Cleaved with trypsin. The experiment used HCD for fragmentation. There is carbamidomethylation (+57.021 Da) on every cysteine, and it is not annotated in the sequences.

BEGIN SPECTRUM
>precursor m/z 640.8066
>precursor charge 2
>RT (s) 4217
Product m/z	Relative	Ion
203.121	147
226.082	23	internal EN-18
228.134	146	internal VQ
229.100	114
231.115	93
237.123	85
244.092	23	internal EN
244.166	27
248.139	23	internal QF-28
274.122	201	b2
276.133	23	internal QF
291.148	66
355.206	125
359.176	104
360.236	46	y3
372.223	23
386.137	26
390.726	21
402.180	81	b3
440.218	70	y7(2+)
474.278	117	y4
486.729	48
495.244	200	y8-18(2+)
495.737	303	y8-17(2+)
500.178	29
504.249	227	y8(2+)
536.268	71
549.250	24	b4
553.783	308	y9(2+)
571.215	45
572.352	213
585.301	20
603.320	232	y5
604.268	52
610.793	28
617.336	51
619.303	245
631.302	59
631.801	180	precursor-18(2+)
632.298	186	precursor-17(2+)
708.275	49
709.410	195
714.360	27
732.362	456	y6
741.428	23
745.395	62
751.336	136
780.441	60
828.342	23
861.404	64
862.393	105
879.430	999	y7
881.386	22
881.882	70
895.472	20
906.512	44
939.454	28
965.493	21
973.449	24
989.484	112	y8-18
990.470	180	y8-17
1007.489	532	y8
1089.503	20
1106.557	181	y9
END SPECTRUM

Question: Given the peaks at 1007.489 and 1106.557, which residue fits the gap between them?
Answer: A gap of 99.068 fits valine (V), residue mass 99.068.

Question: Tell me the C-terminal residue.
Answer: Lysine, symbol K.

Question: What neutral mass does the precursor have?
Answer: 1279.599 Da, obtained as 2 × (m/z − 1.00728).

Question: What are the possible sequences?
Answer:
1. (carb)-MVQFEENGRK (99%)

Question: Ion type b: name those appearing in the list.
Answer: b2, b3 and b4.

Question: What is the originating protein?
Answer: T-complex protein 1 subunit gamma (CCT3, P49368), residues 182 to 191.

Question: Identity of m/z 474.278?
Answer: The peak at m/z 474.278 is the ion y4, which here means the last 4 residues (NGRK), charge 1+.